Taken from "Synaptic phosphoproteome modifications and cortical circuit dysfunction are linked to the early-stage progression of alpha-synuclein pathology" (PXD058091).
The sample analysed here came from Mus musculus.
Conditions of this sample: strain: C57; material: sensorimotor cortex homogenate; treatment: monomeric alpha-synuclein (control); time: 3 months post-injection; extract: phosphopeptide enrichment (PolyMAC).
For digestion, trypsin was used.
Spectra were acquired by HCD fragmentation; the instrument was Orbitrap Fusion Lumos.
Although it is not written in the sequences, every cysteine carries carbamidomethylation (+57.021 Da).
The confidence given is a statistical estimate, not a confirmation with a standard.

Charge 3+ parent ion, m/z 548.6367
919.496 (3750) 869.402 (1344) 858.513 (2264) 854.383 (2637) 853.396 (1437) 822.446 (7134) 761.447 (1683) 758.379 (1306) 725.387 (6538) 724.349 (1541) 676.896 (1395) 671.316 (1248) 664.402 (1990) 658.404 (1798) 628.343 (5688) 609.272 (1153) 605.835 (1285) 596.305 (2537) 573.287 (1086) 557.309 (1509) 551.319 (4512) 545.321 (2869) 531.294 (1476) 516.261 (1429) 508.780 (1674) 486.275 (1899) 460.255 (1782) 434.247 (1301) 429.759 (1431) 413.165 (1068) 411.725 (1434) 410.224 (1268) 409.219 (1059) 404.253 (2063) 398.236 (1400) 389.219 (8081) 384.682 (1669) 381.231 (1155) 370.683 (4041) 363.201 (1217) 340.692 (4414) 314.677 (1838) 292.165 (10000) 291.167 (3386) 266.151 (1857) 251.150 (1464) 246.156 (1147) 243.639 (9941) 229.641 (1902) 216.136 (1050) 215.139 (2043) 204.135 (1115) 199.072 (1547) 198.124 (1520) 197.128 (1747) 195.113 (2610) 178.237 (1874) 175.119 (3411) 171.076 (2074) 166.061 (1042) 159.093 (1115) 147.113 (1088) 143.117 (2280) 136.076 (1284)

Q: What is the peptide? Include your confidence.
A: AAPPPPPPPPPPLGADR
Probability: 99%
Alternatives: -

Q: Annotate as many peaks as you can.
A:
175.119 → y1
266.151 → y5(2+)
314.677 → y6(2+)
363.201 → y7(2+)
411.725 → y8(2+)
460.255 → y9(2+)
508.780 → y10(2+)
557.309 → y11(2+)
605.835 → y12(2+)
434.247 → b5
531.294 → b6
628.343 → b7
725.387 → b8
822.446 → b9
919.496 → b10
292.165 → int. PPP
389.219 → int. PPPP
486.275 → int. PPPPP